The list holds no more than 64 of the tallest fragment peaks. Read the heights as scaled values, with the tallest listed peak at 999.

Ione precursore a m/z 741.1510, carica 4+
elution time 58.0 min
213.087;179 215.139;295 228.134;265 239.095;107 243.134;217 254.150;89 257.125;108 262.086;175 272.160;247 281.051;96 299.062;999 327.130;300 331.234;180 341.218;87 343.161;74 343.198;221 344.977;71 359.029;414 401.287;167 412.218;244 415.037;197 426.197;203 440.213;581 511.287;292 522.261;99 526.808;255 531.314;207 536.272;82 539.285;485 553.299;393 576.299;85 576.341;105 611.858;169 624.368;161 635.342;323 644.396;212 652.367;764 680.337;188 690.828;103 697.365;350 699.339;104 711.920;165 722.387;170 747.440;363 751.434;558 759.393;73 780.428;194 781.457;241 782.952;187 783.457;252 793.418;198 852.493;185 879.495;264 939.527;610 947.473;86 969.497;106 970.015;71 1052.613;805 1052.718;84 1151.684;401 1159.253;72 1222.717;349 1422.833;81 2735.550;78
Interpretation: VPDNILVQQENM[Oxidation]AASLAVLSAHLAEAIK (0.99)
Mods: oxidation on M12
Molecular formula: C129H217N35O42S
Theoretical neutral mass: 2960.5641 Da
Mass error: +3.6 ppm
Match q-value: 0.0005
Observed mass: 2960.575 Da
Order not fixed by the main ion series: V1-N4, Q9-M12, S15-L16, A24-E25, A26-K28
Explained peaks:
ion	m/z
y3	331.234
y5	531.314
y6	644.396
y7	781.457
y8	852.493
y9	939.527
y10	1052.613
y10 2+	526.808
y11	1151.684
y11 2+	576.341
y12	1222.717
y12 2+	611.858
y14	1422.833
y14 2+	711.920
y15 2+	747.440
y16 2+	782.952
b4	426.197
b5	539.285
b6	652.367
b7	751.434
b8	879.495
y19-NH3 2+	969.497
b5-NH3	522.261
b6-NH3	635.342
a5	511.287
a6	624.368
internal PD	213.087
internal NI	228.134
internal ASL-H2O	254.150
internal QQ	257.125
internal NM[Oxidation]	262.086
internal ASL	272.160
internal PDN	327.130
internal NIL	341.218
internal DNI	343.161
internal AASL	343.198
internal PDNI	440.213
internal PDNIL	553.299
y16 2+ M+1	783.457

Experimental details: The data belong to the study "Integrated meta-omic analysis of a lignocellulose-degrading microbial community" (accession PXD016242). Sample details: organism: SEM1b microbial consortium (Ruminiclostridium thermocellum, Coprothermobacter proteolyticus, Methanothermobacter thermautotrophicus and others); material: cells from culture; medium: spruce cellulose medium; time: 13 h. Digested with trypsin. Instrument and fragmentation method: Q Exactive, HCD.